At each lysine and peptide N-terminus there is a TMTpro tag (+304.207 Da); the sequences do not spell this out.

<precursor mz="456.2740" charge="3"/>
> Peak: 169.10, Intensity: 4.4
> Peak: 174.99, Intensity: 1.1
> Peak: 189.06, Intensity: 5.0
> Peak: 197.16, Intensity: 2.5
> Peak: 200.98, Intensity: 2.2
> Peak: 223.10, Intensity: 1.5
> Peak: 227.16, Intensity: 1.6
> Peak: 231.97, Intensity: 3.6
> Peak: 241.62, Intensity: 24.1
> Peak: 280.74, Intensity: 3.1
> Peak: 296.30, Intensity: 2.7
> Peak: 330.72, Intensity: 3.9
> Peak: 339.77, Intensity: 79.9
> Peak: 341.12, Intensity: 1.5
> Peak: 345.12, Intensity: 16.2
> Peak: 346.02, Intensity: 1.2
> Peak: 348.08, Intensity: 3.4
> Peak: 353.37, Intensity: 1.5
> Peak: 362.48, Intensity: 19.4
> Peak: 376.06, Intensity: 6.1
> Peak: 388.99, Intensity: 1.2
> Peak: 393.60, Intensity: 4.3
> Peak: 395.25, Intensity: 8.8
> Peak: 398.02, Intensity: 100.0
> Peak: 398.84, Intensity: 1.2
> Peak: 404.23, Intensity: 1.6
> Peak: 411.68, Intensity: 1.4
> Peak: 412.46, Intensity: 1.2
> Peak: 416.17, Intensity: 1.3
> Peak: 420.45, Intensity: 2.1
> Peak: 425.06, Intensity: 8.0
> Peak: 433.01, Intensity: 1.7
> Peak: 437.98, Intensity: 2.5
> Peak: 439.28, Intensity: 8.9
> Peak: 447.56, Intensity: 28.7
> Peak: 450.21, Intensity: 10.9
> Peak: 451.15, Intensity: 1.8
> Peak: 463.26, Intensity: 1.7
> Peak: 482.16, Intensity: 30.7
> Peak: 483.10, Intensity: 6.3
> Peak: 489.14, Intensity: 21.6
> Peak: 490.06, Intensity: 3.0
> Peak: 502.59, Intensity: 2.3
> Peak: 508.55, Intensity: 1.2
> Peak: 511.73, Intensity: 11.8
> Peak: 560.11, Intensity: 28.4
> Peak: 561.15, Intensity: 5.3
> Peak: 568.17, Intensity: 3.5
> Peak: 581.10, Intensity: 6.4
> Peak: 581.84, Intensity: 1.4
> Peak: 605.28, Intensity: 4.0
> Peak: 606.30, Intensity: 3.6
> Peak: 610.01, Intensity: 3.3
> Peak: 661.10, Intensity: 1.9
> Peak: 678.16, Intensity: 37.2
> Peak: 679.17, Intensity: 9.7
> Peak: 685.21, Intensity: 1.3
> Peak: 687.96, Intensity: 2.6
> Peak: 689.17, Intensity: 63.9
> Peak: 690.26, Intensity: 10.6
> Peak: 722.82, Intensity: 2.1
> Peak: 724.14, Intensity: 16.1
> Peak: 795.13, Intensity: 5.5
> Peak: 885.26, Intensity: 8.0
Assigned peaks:
m/z 339.77: y6^2
m/z 689.17: b4
m/z 678.16: y6
m/z 482.16: y4
m/z 560.11: b3
m/z 241.62: y4^2
m/z 489.14: b2
m/z 345.12: y3 or b4^2
m/z 511.73: b7^2
m/z 450.21: precursor-18^3
m/z 690.26: b4 13C
m/z 679.17: y6 13C
m/z 395.25: y7-18^2
m/z 885.26: b6
m/z 581.10: y5
m/z 483.10: y4 13C
m/z 376.06: b1
m/z 561.15: b3 13C
m/z 393.60: b5^2
m/z 231.97: y2
m/z 568.17: b8^2
m/z 348.08: a1
m/z 490.06: b2 13C
m/z 502.59: b7-18^2
Proposed sequence: AIAEPVHIGR
How sure: 0.99
PTMs: only the fixed ones
Molecular formula: C55[13C]7H104N16[15N]2O16
Calculated monoisotopic mass: 1365.8053 Da
Matched intensity: 61%
Bond coverage: 8 of 9
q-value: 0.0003
Neutral mass: 1365.800 Da
Residues whose order the peaks leave open: G9-R10

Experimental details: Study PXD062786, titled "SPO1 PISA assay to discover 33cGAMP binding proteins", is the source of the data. Species sampled: Bacillus phage SPO1. Sample conditions: material: phage-infected cell lysate; extract: soluble protein after heat treatment (PISA); multiplexed conditions: buffer control, 3′3′-cGAMP 200 µM, 3′3′-cGG 200 µM; heat gradient 48–58 °C. Protein digestion was performed with trypsin. Fragment spectra were generated by CID and measured on Orbitrap Eclipse. Fragments were measured at unit resolution, so match them within 0.5 m/z.